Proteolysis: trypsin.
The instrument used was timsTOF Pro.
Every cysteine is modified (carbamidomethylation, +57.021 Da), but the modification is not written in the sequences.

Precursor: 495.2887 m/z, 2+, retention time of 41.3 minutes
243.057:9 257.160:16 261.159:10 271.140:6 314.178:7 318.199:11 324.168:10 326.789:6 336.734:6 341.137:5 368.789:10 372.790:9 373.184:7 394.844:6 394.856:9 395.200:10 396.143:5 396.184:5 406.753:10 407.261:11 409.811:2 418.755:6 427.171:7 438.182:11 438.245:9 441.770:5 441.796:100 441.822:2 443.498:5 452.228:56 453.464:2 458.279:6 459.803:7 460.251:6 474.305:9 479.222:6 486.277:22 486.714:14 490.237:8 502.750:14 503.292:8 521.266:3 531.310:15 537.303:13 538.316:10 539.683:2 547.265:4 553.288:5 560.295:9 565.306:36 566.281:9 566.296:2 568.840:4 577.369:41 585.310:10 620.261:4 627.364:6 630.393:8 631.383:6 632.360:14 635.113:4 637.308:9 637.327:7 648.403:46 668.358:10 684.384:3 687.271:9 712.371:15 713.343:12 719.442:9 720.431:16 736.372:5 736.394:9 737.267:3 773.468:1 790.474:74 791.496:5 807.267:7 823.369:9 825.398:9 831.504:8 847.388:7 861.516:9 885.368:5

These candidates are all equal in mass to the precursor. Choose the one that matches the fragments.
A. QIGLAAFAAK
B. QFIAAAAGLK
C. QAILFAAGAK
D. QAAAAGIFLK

Answer: D, QAAAAGIFLK.

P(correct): 99%
Peak labels: y3 = 407.261; y5 = 577.369; y6 = 648.403; y7 = 719.442; y8 = 790.474; y9 = 861.516; b3 = 271.140; y6-17 = 631.383; b4-18 = 324.168; b5-18 = 395.200; b5-17 = 396.184; b6-18 = 452.228; b7-18 = 565.306; b7-17 = 566.296; b8-18 = 712.371